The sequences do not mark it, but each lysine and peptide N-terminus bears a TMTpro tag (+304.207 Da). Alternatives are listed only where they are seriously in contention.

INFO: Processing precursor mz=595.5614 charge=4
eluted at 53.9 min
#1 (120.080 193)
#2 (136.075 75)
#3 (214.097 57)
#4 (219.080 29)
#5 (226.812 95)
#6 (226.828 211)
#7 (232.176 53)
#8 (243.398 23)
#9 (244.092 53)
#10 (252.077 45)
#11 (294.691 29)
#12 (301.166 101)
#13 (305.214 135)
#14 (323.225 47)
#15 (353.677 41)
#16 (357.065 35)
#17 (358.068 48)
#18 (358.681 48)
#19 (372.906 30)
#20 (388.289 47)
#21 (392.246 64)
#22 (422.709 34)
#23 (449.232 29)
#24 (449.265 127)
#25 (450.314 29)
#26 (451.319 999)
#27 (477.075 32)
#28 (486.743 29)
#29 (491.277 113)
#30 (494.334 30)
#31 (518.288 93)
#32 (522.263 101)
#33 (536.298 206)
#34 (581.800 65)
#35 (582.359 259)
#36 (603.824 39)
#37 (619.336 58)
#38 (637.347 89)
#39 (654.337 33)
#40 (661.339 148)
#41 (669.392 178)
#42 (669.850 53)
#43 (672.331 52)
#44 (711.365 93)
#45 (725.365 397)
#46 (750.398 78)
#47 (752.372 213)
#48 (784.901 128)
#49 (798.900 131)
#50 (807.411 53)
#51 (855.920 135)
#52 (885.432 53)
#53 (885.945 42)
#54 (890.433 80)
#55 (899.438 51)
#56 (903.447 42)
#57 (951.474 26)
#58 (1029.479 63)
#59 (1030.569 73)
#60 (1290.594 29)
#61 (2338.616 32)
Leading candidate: SGSTDQAVRDQFNSMK
Chance of being right: 0.99
PTMs: only the fixed ones
Mass error: +0.8 ppm
Bonds covered: 14 of 15
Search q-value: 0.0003
Neutral mass: 2378.216 Da
Residues whose order the peaks leave open: V8-R9
Annotation:
  120.080 imm F
  219.080 internal-SM
  244.092 internal-DQ
  305.214 tag ion
  392.246 b1
  449.265 b2
  451.319 y1
  518.288 b3-H2O
  536.298 b3
  582.359 y2
  603.824 b9²⁺
  619.336 b4-H2O
  637.347 b4
  661.339 b10²⁺
  669.392 y3
  725.365 b11²⁺
  750.398 y10²⁺
  752.372 b5
  798.900 b12²⁺
  855.920 b13²⁺
  890.433 b14-H2O²⁺
  899.438 b14²⁺
  951.474 b7

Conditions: Digestion was done with trypsin. The mass spectrometer was Orbitrap Fusion Lumos.